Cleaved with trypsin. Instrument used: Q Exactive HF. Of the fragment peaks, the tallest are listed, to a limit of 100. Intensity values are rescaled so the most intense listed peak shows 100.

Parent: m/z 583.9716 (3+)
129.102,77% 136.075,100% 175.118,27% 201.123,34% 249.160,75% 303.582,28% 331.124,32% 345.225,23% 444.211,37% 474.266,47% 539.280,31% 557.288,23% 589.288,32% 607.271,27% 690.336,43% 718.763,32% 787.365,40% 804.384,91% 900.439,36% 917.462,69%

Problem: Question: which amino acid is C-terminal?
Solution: Arginine (R).

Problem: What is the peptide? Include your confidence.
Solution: YISENLIINTDELGR
Estimated confidence: 0.99

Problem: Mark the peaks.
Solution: 175.118 -> y1, 345.225 -> y3, 474.266 -> y4, 589.288 -> y5, 690.336 -> y6, 804.384 -> y7, 917.462 -> y8, 607.271 -> b5, 787.365 -> y7-NH3, 900.439 -> y8-NH3, 249.160 -> a2, 201.123 -> IS internal, 331.124 -> SEN internal, 136.075 -> imm. Y

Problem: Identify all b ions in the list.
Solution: b5.